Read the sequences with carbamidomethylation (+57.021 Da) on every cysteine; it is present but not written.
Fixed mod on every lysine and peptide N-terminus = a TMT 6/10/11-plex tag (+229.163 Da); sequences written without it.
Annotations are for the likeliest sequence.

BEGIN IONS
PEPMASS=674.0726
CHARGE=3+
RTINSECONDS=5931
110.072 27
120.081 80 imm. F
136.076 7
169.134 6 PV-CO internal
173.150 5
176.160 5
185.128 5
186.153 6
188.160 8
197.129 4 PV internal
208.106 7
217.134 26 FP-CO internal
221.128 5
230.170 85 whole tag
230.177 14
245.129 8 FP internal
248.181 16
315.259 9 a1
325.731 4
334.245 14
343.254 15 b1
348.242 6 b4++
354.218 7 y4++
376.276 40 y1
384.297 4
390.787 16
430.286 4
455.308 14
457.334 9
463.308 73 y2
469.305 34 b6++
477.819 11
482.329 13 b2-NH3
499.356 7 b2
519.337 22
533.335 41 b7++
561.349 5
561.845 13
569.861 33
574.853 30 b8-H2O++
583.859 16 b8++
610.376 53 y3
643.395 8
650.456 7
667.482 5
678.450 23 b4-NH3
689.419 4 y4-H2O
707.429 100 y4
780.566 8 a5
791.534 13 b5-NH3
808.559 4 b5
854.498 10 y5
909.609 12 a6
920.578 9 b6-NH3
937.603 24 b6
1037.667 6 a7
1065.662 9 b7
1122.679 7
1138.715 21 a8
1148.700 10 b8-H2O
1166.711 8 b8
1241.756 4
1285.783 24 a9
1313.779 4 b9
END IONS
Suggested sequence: IRPVIEQTFPFSK 99%
Error: +1.8 ppm | Bonds covered: 11 of 12 | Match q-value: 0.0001 | Species: Homo sapiens | Measured neutral mass: 2019.196 Da

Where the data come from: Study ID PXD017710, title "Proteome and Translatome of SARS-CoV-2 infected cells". Sample organism: Homo sapiens. The sample: run type: fraction series; material: cells; fraction: 8. The protease used was trypsin. The instrument was Q Exactive HF, and the fragmentation method was HCD.